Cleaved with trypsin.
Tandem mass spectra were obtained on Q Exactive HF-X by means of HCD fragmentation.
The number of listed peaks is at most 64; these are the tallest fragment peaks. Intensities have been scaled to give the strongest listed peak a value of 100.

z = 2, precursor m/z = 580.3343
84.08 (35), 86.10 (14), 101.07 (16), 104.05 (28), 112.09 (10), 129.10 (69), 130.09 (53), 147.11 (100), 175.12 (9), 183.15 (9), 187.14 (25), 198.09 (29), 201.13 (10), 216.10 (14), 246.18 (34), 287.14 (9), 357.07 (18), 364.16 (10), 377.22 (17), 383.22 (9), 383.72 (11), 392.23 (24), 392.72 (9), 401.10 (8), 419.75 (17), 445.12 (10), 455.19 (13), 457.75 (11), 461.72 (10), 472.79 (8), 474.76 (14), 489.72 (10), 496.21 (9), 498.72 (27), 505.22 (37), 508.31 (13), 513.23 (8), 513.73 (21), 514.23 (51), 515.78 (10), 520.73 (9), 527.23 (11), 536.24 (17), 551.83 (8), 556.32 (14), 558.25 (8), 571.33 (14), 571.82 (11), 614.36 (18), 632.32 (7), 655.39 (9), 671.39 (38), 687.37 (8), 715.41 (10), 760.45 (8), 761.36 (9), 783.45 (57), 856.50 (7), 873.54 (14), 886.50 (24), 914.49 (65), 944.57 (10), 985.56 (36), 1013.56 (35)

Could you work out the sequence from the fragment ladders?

Charge 2+ and m/z 580.3343 put the neutral mass of the precursor at 1158.654 Da.

The y series goes from the C-terminus, and its starting value is water plus a proton (19.018):
y1 147.11: +128.09 = K
y2 246.18: +99.07 = V
y3 377.22: +131.04 = M
y? 760.45: +383.23 = an unresolved gap
y? 873.54: +113.09 = L/I
y? 944.57: +71.03 = A
Last y -> MH+ (whole peptide): 215.09 = a gap that may be N + T, or Q + S (this step gives no order)

Start at 1.007 (a proton) and follow the b series from the N-terminus:
b? 216.10: +215.09 = a gap that may be N + T, or Q + S (this step gives no order)
b? 287.14: +71.04 = A
b? 556.32: +269.18 = a gap that may be L/I + R (this step gives no order)
b? 655.39: +99.07 = V
b? 783.45: +128.06 = Q
b? 914.49: +131.04 = M
b? 1013.56: +99.07 = V
From: last b ion; to: whole peptide (MH+ - H2O); difference: 128.09 = K

Between the cleavages of b 556.32 and y 760.45, by the precursor mass: 156.10 = R

Putting the steps together: {215.09}ALRVQMVK. This is not a full sequence. L is written for L/I.

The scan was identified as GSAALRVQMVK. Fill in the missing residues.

215.09: GSA, 215.091 by calculation
The peptide's calculated mass is 1158.654 Da.

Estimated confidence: 99%
Marked peaks: 84.08 is imm K-NH3 | 86.10 is imm L/I | 101.07 is imm Q | 104.05 is imm M | 112.09 is imm R-NH3 | 129.10 is y1-H2O | 130.09 is y1-NH3 | 147.11 is y1 | 198.09 is b3-H2O | 216.10 is b3 | 246.18 is y2 | 287.14 is b4 | 377.22 is y3 | 383.22 is b8-H2O++ | 383.72 is b8-NH3++ | 392.23 is b8++ | 457.75 is b9++ | 472.79 is y8++ | 508.31 is y9++ | 551.83 is y10++ | 556.32 is b6 | 571.33 is precursor-H2O++ | 571.82 is precursor-NH3++ | 655.39 is b7 | 760.45 is y6 | 783.45 is b8 | 856.50 is y7-NH3 | 873.54 is y7 | 886.50 is a9 | 914.49 is b9 | 944.57 is y8 | 985.56 is a10 | 1013.56 is b10